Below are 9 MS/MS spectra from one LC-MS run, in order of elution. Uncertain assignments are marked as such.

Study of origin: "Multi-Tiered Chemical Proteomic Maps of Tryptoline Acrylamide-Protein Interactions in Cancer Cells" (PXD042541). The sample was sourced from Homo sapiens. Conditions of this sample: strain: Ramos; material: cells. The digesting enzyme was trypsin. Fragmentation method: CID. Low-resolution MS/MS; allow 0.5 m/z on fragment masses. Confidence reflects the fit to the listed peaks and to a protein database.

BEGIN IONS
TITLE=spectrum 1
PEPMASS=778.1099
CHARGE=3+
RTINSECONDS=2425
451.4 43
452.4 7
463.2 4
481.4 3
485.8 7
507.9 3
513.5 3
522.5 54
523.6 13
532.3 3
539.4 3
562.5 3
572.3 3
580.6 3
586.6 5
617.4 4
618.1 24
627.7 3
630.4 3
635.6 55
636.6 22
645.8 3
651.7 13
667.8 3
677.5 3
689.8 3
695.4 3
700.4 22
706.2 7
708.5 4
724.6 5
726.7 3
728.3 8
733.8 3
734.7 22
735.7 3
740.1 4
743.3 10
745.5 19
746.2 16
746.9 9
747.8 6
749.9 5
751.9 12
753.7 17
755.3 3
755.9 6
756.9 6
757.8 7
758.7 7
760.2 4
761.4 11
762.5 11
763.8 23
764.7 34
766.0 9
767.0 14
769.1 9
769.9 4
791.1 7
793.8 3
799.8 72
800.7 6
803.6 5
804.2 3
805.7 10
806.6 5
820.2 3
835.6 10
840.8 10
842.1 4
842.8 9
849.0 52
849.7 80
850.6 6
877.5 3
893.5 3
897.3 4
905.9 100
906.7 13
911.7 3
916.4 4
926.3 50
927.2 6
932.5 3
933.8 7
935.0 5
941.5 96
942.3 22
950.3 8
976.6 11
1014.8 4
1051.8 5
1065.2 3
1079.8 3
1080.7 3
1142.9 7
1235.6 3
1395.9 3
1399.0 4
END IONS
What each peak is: 451.4 is y1 | 452.4 is y1 M+1 | 522.5 is y2 | 523.6 is y2 M+1 | 635.6 is y3 | 700.4 is b9^2 | 734.7 is y4 | 735.7 is y4 M+1 | 764.7 is b10^2 | 799.8 is b11^2 | 805.7 is y5 | 806.6 is y5 M+1 | 840.8 is b12-H2O^2 | 849.7 is b12^2 | 905.9 is b13^2 | 933.8 is y6 | 941.5 is b14^2 | 1014.8 is b6
Peptide: (tmtpro)-HMQAELQ(deam)QQQAVLAK(tmtpro) (prob. 0.35) / (tmtpro)-HMQAELQQQQAVLAK(tmtpro) selected as M+1 (prob. 0.35) / (tmtpro)-HMQAELQQ(deam)QQAVLAK(tmtpro) (prob. 0.10) / (tmtpro)-HMQ(deam)AELQQQQAVLAK(tmtpro) (prob. 0.05) / other (prob. 0.15)
Protein's organism: Homo sapiens
Measured neutral mass: 2331.308 Da

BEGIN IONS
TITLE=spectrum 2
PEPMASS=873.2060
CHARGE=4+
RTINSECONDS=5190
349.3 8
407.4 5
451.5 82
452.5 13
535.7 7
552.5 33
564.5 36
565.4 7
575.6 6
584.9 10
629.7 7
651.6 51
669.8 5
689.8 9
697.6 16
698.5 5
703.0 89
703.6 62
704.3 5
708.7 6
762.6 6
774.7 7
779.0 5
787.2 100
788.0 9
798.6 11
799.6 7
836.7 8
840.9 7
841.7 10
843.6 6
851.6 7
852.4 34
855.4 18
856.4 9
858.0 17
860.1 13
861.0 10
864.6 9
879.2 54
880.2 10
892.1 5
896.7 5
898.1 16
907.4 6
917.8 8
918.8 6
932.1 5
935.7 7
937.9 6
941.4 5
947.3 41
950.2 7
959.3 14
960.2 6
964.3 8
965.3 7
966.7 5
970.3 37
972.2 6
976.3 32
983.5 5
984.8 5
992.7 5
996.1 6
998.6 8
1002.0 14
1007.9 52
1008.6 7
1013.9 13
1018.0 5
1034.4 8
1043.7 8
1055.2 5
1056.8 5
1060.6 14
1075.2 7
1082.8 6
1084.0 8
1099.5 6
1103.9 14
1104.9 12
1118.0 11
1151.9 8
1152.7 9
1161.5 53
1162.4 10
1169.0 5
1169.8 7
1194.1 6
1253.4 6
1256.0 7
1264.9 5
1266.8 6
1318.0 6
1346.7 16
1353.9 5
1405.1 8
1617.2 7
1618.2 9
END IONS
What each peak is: 451.5 is y1 | 452.5 is y1 M+1 | 552.5 is b8^2 | 564.5 is y2 | 565.4 is y2 M+1 | 584.9 is y8^2 | 651.6 is y3 | 697.6 is b4 | 698.5 is b4 M+1 | 703.0 is b11^2 | 787.2 is b13^2 | 798.6 is y4 | 799.6 is y4 M+1 | 879.2 is b15^2 | 959.3 is y16^2 | 966.7 is y6-H2O | 976.3 is b17^2 | 984.8 is y6 | 1034.4 is y18-H2O^2 | 1118.0 is b20^2 | 1161.5 is b21^2 | 1253.4 is b23^2
Peptide: (tmtpro)-HSPAPPPDPGFPAPSPPPADSPSEGFSLK(tmtpro) selected as M+1 (prob. 0.99)
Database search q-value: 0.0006
Protein's organism: Homo sapiens
Measured neutral mass: 3488.795 Da (M+1 peak)

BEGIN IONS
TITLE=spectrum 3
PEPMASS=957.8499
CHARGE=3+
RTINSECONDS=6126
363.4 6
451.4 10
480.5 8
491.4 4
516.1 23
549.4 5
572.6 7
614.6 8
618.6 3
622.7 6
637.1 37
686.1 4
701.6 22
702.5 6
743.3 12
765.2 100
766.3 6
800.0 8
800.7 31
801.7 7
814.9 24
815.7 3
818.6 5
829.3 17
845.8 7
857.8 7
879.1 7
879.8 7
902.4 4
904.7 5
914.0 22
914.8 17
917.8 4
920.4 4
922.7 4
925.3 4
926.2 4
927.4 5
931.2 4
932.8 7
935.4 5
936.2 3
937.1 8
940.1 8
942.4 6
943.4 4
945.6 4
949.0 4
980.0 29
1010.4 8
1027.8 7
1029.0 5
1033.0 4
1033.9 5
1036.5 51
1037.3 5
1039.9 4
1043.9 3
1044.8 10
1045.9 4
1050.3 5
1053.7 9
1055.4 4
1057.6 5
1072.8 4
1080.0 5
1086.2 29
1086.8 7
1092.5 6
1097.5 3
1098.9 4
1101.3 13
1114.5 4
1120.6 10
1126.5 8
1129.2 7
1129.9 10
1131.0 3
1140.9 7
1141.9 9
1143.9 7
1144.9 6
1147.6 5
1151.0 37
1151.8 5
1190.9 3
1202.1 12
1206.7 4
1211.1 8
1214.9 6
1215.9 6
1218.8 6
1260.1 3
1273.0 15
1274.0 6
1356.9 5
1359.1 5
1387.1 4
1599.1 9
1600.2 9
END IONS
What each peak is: 451.4 is y1 | 491.4 is b2 | 516.1 is b7^2 | 614.6 is y2 | 637.1 is b9^2 | 701.6 is y3 | 702.5 is y3 M+1 | 743.3 is b11^2 | 800.0 is y12^2 | 800.7 is y4 | 801.7 is y4 M+1 | 829.3 is b13^2 | 857.8 is b14^2 | 914.0 is y5 or b15^2 | 1036.5 is b17^2 | 1044.8 is y6 | 1045.9 is y6 M+1 | 1143.9 is b8 | 1144.9 is b8 M+1 | 1190.9 is y19^2 | 1202.1 is b20-H2O^2 | 1214.9 is y8 | 1215.9 is y8 M+1 | 1273.0 is b9 | 1274.0 is b9 M+1 | 1387.1 is y10 | 1599.1 is y12 | 1600.2 is y12 M+1
Peptide: (tmtpro)-SVPHYAAIEPDGN(deam)GLMIVSYK(tmtpro) selected as M+1 (prob. 0.90)
Protein's organism: Homo sapiens
Measured neutral mass: 2870.528 Da (M+1 peak)

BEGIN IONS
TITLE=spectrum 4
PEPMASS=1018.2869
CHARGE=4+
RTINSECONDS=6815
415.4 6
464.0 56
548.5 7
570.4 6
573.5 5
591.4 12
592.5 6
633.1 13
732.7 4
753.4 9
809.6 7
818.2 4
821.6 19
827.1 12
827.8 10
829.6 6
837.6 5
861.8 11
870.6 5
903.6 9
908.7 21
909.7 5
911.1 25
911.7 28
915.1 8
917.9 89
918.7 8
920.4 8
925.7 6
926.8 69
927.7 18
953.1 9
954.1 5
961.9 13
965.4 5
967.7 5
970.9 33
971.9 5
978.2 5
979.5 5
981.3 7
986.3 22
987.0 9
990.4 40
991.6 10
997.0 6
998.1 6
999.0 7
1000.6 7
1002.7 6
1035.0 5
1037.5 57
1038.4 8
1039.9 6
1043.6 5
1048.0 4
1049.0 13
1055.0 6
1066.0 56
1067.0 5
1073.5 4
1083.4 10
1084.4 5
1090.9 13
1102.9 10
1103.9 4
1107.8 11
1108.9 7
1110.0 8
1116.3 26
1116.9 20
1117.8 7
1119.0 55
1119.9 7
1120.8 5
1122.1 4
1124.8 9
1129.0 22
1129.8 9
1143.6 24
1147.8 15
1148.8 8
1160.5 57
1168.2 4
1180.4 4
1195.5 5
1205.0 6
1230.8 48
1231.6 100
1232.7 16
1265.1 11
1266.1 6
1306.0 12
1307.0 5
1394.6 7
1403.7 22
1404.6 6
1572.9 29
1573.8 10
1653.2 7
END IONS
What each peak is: 415.4 is y5^2 | 464.0 is y6^2 | 548.5 is y2 | 633.1 is y10^2 | 753.4 is b12^2 | 827.1 is b13^2 | 829.6 is y5 | 917.9 is y16^2 | 926.8 is y6 | 927.7 is y6 M+1 | 953.1 is y17^2 | 1037.5 is y19^2 | 1066.0 is y20^2 | 1073.5 is b8-NH3 | 1083.4 is b19^2 | 1116.3 is y21^2 | 1119.0 is b20^2
Peptide: (tmtpro)-ETSTNGPVSQEAFSVTGPAAPGC(cam)VGVPGALPPPSPK(tmtpro) selected as M+1 (prob. 0.55) / (tmtpro)-ETSTN(deam)GPVSQEAFSVTGPAAPGC(cam)VGVPGALPPPSPK(tmtpro) (prob. 0.30) / other (prob. 0.15)
Protein's organism: Homo sapiens
Measured neutral mass: 4069.118 Da (M+1 peak)

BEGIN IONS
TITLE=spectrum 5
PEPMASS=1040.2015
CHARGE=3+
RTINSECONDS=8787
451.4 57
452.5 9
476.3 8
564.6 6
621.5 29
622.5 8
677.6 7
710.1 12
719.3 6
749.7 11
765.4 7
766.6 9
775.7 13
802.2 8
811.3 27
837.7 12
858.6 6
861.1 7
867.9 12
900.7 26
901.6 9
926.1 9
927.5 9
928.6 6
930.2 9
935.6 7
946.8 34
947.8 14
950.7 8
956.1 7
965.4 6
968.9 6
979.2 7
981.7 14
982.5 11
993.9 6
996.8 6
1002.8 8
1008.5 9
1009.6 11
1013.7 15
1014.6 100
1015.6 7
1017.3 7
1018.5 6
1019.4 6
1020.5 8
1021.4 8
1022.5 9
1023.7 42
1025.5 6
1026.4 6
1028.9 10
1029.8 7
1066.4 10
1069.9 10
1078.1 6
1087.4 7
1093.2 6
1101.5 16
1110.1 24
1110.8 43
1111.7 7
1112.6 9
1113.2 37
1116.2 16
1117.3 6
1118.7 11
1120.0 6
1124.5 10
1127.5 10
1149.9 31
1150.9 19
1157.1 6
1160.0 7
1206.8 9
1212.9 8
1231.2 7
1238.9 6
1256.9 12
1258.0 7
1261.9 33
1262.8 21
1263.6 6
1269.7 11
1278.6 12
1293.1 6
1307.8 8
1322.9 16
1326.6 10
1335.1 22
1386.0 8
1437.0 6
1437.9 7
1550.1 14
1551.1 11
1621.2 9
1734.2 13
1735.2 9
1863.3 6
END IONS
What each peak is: 451.4 is y1 | 452.5 is y1 M+1 | 564.6 is y2 | 621.5 is y3 | 622.5 is y3 M+1 | 749.7 is y4 | 766.6 is b11-H2O^2 | 775.7 is b11^2 | 802.2 is b12-H2O^2 | 811.3 is b12^2 | 858.6 is b13-H2O^2 | 867.9 is b13^2 | 900.7 is y5 | 901.6 is y5 M+1 | 935.6 is b5 | 996.8 is y6-NH3 | 1013.7 is y6 | 1101.5 is b17-H2O^2 | 1110.1 is b17^2 | 1149.9 is y18^2 or b7 | 1206.8 is b8 | 1238.9 is y8-H2O | 1256.9 is y8 | 1278.6 is b20^2 | 1307.8 is b9 | 1386.0 is y9 | 1437.0 is b10 | 1437.9 is b10 M+1 | 1550.1 is b11 | 1551.1 is b11 M+1 | 1621.2 is b12 | 1734.2 is b13 | 1735.2 is b13 M+1 | 1863.3 is b14
Peptide: (tmtpro)-WNTDNTLGTEIAIEDQIC(triox)QGLK(tmtpro) (prob. 0.90)
Error: +1.3 ppm
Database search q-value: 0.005
Protein's organism: Homo sapiens
Measured neutral mass: 3117.583 Da

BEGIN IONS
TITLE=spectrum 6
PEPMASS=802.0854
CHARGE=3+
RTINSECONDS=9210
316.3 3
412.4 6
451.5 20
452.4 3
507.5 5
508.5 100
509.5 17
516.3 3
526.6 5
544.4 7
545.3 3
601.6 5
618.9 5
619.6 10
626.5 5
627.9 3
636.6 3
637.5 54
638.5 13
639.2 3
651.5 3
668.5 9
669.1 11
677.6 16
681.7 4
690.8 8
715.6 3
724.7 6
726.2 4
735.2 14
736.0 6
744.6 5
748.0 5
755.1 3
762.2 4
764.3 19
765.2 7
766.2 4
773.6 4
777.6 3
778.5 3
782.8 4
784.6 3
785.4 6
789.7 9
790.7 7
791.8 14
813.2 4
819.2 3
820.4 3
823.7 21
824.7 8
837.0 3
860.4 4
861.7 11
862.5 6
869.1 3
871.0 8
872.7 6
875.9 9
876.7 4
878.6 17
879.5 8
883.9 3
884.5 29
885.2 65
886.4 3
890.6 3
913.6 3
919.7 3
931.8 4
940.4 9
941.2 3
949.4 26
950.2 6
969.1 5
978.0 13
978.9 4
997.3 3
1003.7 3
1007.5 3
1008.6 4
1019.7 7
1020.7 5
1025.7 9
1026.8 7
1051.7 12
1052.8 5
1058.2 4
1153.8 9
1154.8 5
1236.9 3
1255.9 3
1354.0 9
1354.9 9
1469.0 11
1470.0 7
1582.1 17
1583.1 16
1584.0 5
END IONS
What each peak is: 412.4 is y4^2 | 451.5 is y1 | 452.4 is y1 M+1 | 508.5 is y2 | 509.5 is y2 M+1 | 619.6 is y3-H2O | 626.5 is y8^2 | 637.5 is y3 | 638.5 is y3 M+1 | 668.5 is b12-H2O^2 | 677.6 is b12^2 | 690.8 is y9^2 | 735.2 is b13^2 | 764.3 is y10^2 | 791.8 is b14^2 | 823.7 is y4 | 824.7 is y4 M+1 | 875.9 is b15-H2O^2 | 878.6 is b8 | 879.5 is b8 M+1 | 884.5 is b15^2 | 949.4 is b16^2 | 1025.7 is b9 | 1026.8 is b9 M+1 | 1051.7 is y6 | 1052.8 is y6 M+1 | 1153.8 is b10 | 1154.8 is b10 M+1 | 1354.0 is b12 | 1354.9 is b12 M+1
Peptide: YGINTTDIFQTVDLWEGK(tmtpro) (prob. 0.99)
Error: +2.5 ppm
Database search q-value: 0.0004
Protein's organism: Homo sapiens
Measured neutral mass: 2403.234 Da

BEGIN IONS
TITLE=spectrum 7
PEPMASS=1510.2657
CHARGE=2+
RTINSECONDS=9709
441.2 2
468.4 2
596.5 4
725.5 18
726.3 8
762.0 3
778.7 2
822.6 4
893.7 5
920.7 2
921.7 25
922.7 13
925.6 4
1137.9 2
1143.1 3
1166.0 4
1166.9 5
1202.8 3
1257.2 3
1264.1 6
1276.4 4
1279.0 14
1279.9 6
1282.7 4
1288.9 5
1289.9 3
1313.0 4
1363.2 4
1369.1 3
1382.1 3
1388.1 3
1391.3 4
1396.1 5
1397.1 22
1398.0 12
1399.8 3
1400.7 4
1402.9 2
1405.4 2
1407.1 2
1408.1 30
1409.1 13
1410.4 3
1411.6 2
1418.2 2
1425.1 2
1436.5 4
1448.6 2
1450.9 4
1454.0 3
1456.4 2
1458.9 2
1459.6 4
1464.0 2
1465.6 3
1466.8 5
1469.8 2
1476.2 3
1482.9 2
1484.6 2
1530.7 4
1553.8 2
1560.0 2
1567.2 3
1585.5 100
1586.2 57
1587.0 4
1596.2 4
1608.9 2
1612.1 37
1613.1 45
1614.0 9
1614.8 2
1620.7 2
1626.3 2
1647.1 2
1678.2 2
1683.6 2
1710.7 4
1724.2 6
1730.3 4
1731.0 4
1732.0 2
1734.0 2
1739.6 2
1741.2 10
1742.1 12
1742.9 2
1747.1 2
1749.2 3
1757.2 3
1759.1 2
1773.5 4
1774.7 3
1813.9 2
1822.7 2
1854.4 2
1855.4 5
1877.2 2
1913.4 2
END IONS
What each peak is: 468.4 is b1 | 596.5 is b3 | 725.5 is b4 | 726.3 is b4 M+1 | 778.7 is y6 | 822.6 is b5 | 893.7 is a6 | 921.7 is b6 | 922.7 is b6 M+1 | 925.6 is y7 | 1166.0 is b8 | 1279.0 is b9 | 1279.9 is b9 M+1 | 1288.9 is y10 | 1289.9 is y10 M+1 | 1408.1 is b10 | 1409.1 is b10 M+1 | 1612.1 is y13 | 1613.1 is y13 M+1 | 1724.2 is y14-NH3 | 1741.2 is y14 | 1742.1 is y14 M+1
Peptide: (tmtpro)-YAGEPVPFIEPPESFEFYAQQLR selected as M+1 (prob. 0.99)
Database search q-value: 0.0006
Protein's organism: Homo sapiens
Measured neutral mass: 3018.517 Da (M+1 peak)

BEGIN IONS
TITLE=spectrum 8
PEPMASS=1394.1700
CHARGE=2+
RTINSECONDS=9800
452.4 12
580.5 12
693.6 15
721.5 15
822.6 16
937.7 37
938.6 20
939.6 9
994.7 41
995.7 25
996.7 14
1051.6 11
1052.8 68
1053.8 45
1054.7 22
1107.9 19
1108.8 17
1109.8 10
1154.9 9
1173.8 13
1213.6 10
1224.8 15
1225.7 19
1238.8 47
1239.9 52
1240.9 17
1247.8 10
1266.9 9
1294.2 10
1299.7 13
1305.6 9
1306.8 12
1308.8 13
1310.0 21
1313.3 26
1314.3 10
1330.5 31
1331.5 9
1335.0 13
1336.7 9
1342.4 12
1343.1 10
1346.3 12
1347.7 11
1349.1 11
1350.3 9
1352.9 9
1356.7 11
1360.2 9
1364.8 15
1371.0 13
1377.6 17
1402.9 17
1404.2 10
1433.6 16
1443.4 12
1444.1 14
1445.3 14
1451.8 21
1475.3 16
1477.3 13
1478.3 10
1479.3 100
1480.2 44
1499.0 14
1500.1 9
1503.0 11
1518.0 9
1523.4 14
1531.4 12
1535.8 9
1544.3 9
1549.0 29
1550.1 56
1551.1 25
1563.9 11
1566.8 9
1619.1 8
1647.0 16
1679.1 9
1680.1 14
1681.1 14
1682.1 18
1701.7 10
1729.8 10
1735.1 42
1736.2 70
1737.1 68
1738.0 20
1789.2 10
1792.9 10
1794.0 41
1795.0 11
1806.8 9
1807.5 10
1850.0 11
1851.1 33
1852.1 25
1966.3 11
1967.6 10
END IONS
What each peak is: 452.4 is b1 | 580.5 is b2 | 693.6 is b3 | 822.6 is b4 | 937.7 is b5 | 1052.8 is b6 | 1053.8 is b6 M+1 | 1238.8 is b8 | 1239.9 is y11 | 1240.9 is y11 M+1 | 1402.9 is y12 | 1549.0 is b10 | 1550.1 is y13 | 1551.1 is y13 M+1 | 1679.1 is y14 | 1680.1 is b11 | 1681.1 is b11 M+1 | 1736.2 is y15 | 1737.1 is y15 M+1 | 1792.9 is b12 | 1850.0 is b13 | 1851.1 is y16 | 1852.1 is y16 M+1
Peptide: (tmtpro)-FQLEDDGEFYMIGSEVGN(deam)YLR (prob. 0.90)
Error: +6.6 ppm
Protein's organism: Homo sapiens
Measured neutral mass: 2786.325 Da

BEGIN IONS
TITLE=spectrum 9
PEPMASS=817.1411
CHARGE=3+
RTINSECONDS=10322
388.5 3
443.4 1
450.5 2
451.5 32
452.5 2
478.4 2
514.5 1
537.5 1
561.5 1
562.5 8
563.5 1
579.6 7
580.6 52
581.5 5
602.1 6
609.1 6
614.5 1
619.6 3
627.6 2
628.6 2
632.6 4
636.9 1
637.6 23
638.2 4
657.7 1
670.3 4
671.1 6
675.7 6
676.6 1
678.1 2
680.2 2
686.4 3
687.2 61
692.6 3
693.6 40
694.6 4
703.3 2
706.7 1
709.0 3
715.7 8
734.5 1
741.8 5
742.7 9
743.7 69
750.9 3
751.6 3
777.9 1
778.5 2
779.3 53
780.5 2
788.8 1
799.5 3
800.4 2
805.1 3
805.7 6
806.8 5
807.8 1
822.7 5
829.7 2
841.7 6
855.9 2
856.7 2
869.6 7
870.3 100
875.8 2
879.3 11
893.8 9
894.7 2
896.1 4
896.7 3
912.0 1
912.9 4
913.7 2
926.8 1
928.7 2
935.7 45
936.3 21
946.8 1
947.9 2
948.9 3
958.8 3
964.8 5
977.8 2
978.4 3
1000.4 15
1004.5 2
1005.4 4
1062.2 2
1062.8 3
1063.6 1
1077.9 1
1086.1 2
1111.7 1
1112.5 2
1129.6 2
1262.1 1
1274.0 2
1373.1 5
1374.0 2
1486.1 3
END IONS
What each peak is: 451.5 is y1 | 452.5 is y1 M+1 | 562.5 is y2-H2O | 563.5 is y2-H2O M+1 | 580.6 is y2 | 581.5 is y2 M+1 | 602.1 is b8^2 | 619.6 is b3 | 637.6 is b9^2 | 675.7 is y3-H2O | 676.6 is y3-H2O M+1 | 687.2 is b10^2 | 693.6 is y3 | 694.6 is y3 M+1 | 743.7 is b11^2 | 779.3 is b12^2 | 822.7 is b13^2 | 870.3 is b14-H2O^2 | 879.3 is b14^2 | 893.8 is y5 | 894.7 is y5 M+1 | 935.7 is b15^2 | 958.8 is b6 | 964.8 is y6 | 1000.4 is b16^2 | 1274.0 is b9 | 1373.1 is b10 | 1374.0 is b10 M+1 | 1486.1 is b11
Peptide: (tmtpro)-SLNPIEDEAVIASLLEK(tmtpro) (prob. 0.99)
Error: +1.7 ppm
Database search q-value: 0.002
Protein's organism: Homo sapiens
Measured neutral mass: 2448.401 Da